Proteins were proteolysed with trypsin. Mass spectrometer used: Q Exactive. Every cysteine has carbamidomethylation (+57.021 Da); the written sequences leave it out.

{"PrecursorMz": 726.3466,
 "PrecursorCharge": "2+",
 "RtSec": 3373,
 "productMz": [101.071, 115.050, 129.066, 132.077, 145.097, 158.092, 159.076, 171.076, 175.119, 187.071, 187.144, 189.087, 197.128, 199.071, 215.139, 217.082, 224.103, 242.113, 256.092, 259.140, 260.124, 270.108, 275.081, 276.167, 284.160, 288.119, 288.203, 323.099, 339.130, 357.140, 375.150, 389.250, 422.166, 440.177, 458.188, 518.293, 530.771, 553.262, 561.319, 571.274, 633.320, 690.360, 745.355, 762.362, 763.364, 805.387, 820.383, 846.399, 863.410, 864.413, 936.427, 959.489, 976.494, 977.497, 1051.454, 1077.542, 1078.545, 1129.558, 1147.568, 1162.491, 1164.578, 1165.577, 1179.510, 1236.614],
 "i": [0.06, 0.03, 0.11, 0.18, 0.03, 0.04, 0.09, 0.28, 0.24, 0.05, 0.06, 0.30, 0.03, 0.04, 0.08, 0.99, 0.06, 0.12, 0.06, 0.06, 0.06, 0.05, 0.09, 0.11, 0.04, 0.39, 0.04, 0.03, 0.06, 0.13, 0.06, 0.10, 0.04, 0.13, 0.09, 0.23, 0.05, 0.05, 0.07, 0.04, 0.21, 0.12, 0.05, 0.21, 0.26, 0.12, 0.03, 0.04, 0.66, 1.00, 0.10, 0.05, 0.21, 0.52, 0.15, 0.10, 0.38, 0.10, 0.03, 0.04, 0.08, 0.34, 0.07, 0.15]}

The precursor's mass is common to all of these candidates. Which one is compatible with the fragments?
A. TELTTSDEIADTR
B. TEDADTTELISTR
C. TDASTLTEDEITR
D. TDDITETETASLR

Selected: C, TDASTLTEDEITR. The matched b and y ions number 3 for A, 2 for B, 13 for C and 3 for D.

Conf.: 0.99
Explained peaks: 175.12 is y1, 276.17 is y2, 389.25 is y3, 518.29 is y4, 633.32 is y5, 762.36 is y6, 863.41 is y7, 976.49 is y8, 1077.54 is y9, 1164.58 is y10, 217.08 is b2, 288.12 is b3, 375.15 is b4, 158.09 is y1-NH3, 259.14 is y2-NH3, 199.07 is b2-H2O, 270.11 is b3-H2O, 357.14 is b4-H2O, 458.19 is b5-H2O, 571.27 is b6-H2O, 189.09 is a2, 260.12 is a3, 159.08 is internal AS, 187.07 is internal DA, 187.14 is internal TL-CO, 197.13 is internal TL-H2O, 215.14 is internal TL